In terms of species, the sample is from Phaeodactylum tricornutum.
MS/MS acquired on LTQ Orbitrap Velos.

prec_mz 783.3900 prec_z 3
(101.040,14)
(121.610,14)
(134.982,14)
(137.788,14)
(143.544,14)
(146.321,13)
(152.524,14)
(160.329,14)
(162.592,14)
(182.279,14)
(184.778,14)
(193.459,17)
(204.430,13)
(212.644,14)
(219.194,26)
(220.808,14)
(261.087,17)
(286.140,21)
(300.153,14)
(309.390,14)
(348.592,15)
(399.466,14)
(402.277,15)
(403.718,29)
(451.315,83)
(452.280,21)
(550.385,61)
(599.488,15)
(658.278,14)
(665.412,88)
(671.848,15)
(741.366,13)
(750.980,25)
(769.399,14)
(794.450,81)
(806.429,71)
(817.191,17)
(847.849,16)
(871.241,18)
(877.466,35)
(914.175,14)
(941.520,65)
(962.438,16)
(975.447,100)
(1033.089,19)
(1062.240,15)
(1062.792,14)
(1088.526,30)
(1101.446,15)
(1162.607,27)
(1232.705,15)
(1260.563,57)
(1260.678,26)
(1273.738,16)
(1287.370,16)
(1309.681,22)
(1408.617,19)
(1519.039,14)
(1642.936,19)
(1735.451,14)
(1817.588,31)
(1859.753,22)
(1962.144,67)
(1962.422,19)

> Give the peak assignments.
286.140 (internal-LGD), 451.315 (y1), 452.280 (b1), 550.385 (y2), 665.412 (y3), 794.450 (y4), 806.429 (b5-98), 877.466 (b6-98), 941.520 (y5), 975.447 (b6), 1088.526 (b7), 1162.607 (b9-98), 1260.563 (b9), 1309.681 (b10-98)

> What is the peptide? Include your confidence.
[+304.2054]-FGDS[+79.9663]IALGDFFEDVK[+304.2054] (99%)